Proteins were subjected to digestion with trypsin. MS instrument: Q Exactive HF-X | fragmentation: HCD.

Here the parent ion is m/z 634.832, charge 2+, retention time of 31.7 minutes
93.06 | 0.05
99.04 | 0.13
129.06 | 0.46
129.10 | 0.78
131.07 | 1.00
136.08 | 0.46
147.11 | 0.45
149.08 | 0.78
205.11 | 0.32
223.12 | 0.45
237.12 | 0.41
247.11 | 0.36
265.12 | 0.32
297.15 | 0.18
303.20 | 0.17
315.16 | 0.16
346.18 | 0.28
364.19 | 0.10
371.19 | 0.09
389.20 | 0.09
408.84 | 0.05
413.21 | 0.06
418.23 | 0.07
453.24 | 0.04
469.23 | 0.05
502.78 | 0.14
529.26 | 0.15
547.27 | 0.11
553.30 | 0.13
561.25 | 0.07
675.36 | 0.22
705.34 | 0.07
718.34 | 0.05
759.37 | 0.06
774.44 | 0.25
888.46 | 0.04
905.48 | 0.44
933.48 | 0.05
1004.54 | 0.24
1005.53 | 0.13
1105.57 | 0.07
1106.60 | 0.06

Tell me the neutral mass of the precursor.
1267.649 Da, i.e. (m/z − 1.00728) × 2.

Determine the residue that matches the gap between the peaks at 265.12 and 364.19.
The step is 99.07; valine (V) has residue mass 99.07 and matches it.

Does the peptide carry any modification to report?
No.

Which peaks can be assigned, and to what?
147.11 → y1 +K
303.20 → y3 +GV
418.23 → y4 +D
547.27 → y5 +E
675.36 → y6 +K
774.44 → y7 +V
905.48 → y8 +M
453.24 → y8++
1004.54 → y9 +V
502.78 → y9++
553.30 → y10++ +T
265.12 → b2 +YT
364.19 → b3 +V
129.10 → y1-H2O
529.26 → y5-H2O
888.46 → y8-NH3
247.11 → b2-H2O
346.18 → b3-H2O
237.12 → a2
136.08 → imm(Y)

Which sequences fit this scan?
YTVMVKEDGVK [firm]

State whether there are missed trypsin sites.
1 missed: after K6.

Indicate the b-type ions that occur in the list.
b2 and b3.

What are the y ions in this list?
y1, y3, y4, y5, y6, y7, y8, y9 and y10.

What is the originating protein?
Proliferation-associated protein 2g4, putative (PF3D7_1428300, Q8ILI2), residues 316 to 326.